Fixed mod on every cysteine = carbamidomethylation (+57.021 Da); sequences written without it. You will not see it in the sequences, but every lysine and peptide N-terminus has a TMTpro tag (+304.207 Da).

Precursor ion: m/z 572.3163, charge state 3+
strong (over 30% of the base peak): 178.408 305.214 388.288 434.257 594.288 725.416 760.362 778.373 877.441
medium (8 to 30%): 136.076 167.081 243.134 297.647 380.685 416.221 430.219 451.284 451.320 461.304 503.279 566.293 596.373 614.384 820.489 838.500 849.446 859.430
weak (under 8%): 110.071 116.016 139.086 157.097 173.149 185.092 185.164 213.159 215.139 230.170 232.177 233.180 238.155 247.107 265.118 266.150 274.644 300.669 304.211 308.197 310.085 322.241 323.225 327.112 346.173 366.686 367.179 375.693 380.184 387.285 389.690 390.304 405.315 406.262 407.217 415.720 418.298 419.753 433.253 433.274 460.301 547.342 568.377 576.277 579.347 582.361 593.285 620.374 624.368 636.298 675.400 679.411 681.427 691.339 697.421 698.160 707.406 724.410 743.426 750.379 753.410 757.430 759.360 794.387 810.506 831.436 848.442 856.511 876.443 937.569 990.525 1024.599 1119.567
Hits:
1. ECPSVLE[-18.0106]YK (prob. 35%)
Observed mass: 1713.927 Da
Explained peaks:
m/z 136.076: imm(Y)
m/z 157.097: internal PS-28
m/z 167.081: internal PS-18
m/z 185.092: internal PS
m/z 185.164: internal VL-28
m/z 213.159: internal VL
m/z 305.214: cleaved tag
m/z 406.262: a(1)
m/z 419.753: y(4)(2+)
m/z 434.257: b(1)
m/z 451.320: y(1)
m/z 566.293: a(2)
m/z 576.277: b(2)-18
m/z 594.288: b(2)
m/z 596.373: y(2)-18
m/z 614.384: y(2)
m/z 691.339: b(3)
m/z 707.406: y(3)-18
m/z 725.416: y(3)
m/z 750.379: a(4)
m/z 760.362: b(4)-18
m/z 778.373: b(4)
m/z 820.489: y(4)-18
m/z 838.500: y(4)
m/z 849.446: a(5)
m/z 859.430: b(5)-18
m/z 877.441: b(5)
m/z 937.569: y(5)
m/z 990.525: b(6)
m/z 1024.599: y(6)

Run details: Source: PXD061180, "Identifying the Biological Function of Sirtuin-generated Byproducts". This one is from Homo sapiens. Sample conditions: strain: HCT116; material: cell lysate; extract: soluble fraction after 48-58 °C heat gradient; multiplexed treatments: water control, O-acetyl-ADP-ribose, ADP-ribose, nicotinamide, NAD, AMP (1 mM each). Proteolytic enzyme: trypsin. Precursors were fragmented using HCD; instrument: Orbitrap Fusion Lumos.